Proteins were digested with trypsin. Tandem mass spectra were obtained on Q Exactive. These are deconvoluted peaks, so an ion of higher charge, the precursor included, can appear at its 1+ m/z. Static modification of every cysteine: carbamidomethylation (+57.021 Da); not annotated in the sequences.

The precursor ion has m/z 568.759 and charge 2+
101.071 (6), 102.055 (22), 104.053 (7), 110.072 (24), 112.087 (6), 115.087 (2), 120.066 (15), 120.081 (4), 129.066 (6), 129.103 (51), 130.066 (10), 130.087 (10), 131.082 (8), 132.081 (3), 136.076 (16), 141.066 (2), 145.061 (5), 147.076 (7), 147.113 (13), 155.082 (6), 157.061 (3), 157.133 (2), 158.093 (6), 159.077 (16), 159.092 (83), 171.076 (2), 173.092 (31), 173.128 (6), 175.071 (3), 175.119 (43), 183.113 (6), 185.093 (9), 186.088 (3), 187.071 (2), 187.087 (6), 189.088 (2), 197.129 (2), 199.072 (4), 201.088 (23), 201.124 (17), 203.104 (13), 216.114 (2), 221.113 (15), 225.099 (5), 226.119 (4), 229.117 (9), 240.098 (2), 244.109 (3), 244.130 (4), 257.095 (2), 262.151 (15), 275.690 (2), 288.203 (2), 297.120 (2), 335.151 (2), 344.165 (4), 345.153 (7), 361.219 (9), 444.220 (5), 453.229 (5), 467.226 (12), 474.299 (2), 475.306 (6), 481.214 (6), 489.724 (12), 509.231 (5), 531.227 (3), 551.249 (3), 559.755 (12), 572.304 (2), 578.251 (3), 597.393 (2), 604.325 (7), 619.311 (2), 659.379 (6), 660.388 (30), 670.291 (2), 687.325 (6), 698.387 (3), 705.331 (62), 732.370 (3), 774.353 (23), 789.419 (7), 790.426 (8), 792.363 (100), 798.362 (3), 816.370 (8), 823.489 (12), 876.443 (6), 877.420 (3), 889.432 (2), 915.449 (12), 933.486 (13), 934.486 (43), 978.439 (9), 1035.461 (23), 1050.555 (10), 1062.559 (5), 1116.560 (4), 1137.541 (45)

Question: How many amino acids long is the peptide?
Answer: Its length is 9 residues.

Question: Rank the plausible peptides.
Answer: TGWSHTYER
Conf.: 99%

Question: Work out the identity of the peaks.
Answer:
175.119,y1 +R
467.226,y3 +YE
705.331,y5 +HT
792.363,y6 +S
978.439,y7 +W
489.724,y7++
1035.461,y8 +G
159.077,b2 +TG
345.153,b3 +W
670.291,b6 +SHT
158.093,y1-NH3
551.249,y4-NH3
687.325,y5-H2O
344.165,y5-H2O++
774.353,y6-H2O
481.214,y7-NH3++
509.231,y8-H2O++
141.066,b2-H2O
131.082,a2
559.755,prec-H2O++
216.114,GW-CO internal
225.099,SH internal
244.109,GW internal
102.055,immonium E
110.072,immonium H
112.087,immonium R-NH3
136.076,immonium Y
159.092,immonium W

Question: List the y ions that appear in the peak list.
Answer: y1, y3, y5, y6, y7 and y8.

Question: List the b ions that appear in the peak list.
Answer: b2, b3 and b6.

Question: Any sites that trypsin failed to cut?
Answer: There are none.

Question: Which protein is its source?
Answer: Intraflagellar transport protein 80 (Tb10.61.1560, Q388A9), residues 269 to 277.